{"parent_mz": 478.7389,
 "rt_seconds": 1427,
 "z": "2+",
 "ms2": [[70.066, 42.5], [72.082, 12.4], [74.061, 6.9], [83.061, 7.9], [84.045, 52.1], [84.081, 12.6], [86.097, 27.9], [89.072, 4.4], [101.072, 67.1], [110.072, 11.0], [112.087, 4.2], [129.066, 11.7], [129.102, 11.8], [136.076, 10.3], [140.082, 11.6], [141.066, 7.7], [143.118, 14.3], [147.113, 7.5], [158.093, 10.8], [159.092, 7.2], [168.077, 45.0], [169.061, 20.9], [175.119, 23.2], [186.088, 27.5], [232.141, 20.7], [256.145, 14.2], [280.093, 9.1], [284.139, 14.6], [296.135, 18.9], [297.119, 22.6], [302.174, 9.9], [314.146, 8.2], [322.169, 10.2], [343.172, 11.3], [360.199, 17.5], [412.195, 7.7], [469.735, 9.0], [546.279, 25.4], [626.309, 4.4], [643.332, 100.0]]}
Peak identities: 175.119: y1 | 232.141: y2 | 360.199: y3 | 546.279: y4 | 643.332: y5 | 322.169: y5^2+ | 186.088: b2 | 314.146: b3 | 343.172: y3-17 | 626.309: y5-17 | 168.077: b2-18 | 169.061: b2-17 | 296.135: b3-18 | 297.119: b3-17 | 101.072: a1 | 158.093: a2 | 469.735: parent-18^2+ | 256.145: int PW-28 | 284.139: int PW | 412.195: int QPW | 70.066: imm P | 84.045: imm Q-17 | 112.087: imm R-17 | 159.092: imm W
ID: QGQPWQGR
Assignment confidence: near certain, 99%
Bonds covered: 6 of 7; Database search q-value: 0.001; Observed mass: 955.463 Da; Specificity: one end was not made by the enzyme

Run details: Species sampled: Arabidopsis thaliana. Recorded for this sample: strain: Col-0; genotype: wild type; extract: heat-stable protein fraction. Protease used: trypsin. For these measurements the instrument was Q Exactive HF and fragmentation was done by HCD.